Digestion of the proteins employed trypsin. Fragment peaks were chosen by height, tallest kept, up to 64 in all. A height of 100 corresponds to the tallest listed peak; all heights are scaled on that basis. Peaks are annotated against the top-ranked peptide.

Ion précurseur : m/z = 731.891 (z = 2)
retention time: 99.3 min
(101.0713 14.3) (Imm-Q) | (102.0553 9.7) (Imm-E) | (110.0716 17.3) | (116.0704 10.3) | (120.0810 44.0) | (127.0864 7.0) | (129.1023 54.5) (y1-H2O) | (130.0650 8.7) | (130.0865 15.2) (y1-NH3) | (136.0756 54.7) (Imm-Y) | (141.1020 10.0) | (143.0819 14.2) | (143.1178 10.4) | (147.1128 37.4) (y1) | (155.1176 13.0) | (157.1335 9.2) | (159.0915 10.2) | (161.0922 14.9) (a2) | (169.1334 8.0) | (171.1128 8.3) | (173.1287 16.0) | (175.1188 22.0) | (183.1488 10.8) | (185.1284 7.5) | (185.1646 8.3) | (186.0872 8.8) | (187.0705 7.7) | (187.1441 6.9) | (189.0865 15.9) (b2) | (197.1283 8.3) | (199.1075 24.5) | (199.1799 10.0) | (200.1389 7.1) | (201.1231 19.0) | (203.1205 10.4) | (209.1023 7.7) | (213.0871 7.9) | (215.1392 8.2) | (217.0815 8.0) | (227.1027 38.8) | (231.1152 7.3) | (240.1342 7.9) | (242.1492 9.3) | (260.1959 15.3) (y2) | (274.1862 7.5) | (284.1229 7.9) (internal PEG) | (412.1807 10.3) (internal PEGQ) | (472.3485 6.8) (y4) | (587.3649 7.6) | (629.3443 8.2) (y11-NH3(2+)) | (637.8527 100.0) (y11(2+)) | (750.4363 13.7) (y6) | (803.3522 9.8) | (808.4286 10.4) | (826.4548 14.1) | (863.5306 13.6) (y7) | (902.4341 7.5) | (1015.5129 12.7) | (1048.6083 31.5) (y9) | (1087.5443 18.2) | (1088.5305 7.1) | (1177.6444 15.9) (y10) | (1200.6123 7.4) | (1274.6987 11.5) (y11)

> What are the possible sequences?
1. STPEGQLYDVLIK - 99%

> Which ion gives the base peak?
For m/z 637.8527, the assignment is y11(2+): the last 11 residues (PEGQLYDVLIK), charge 2+.

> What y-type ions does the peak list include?
y1, y2, y4, y6, y7, y9, y10 and y11.